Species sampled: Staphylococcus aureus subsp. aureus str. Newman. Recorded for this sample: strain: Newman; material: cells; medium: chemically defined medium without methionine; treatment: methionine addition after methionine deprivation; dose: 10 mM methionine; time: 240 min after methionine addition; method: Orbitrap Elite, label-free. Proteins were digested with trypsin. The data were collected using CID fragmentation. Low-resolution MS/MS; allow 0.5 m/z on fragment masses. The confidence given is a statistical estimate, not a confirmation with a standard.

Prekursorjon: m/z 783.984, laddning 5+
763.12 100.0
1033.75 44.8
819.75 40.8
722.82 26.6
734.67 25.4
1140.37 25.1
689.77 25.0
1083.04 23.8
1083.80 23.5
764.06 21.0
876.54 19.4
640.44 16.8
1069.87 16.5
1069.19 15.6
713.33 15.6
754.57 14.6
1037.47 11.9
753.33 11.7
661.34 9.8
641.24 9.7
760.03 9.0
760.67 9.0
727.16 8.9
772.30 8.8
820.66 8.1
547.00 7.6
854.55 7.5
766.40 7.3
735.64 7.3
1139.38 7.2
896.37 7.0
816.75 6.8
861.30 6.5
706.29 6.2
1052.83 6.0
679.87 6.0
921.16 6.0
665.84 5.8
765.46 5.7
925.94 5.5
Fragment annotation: 640.44 [y11²⁺], 734.67 [y13²⁺ +GM], 763.12 [y14²⁺ +G], 819.75 [y15²⁺ +I], 1033.75 [b18²⁺], 1083.04 [b19²⁺ +V]
What it could be: {"LQEEDPTFHAHTDEETGQVIIGGMGELHLDILVDR selected as M+1": "55%"}
Measured neutral mass: 3914.884 Da (M+1 peak)